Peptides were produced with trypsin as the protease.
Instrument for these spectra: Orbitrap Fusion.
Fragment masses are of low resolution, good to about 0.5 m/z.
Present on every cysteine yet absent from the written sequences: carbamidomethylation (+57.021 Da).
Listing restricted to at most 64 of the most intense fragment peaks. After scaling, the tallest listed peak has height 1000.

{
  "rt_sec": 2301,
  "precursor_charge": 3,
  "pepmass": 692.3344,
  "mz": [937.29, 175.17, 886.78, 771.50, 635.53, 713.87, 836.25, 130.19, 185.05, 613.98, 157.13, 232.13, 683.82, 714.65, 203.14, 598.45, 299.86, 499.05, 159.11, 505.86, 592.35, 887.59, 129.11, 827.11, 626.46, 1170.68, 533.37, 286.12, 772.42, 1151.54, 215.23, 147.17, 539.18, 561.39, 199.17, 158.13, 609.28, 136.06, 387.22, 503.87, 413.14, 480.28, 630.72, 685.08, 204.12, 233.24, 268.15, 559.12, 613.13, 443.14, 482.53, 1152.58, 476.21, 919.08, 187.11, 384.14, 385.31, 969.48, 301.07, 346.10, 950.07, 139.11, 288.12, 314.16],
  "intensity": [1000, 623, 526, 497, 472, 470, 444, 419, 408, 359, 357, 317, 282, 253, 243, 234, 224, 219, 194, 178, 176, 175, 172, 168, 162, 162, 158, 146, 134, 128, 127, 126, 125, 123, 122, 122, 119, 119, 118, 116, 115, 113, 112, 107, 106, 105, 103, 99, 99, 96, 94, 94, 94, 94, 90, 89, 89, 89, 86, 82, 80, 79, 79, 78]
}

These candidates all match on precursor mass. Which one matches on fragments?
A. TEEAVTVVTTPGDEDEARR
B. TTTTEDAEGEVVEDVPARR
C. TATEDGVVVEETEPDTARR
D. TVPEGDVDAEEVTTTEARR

Candidate B.

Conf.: 99%
Fragment matches:
| m/z | ion |
|---|---|
| 157.13 | y1-H2O |
| 175.17 | y1 |
| 185.05 | b2-H2O |
| 203.14 | b2 |
| 286.12 | b3-H2O |
| 299.86 | y5++ |
| 314.16 | y2-NH3 |
| 387.22 | b4-H2O |
| 598.45 | y5 |
| 613.98 | y11++ |
| 713.87 | y13++ |
| 771.50 | y14++ |
| 827.11 | y15-H2O++ |
| 836.25 | y15++ |
| 886.78 | y16++ |
| 937.29 | y17++ |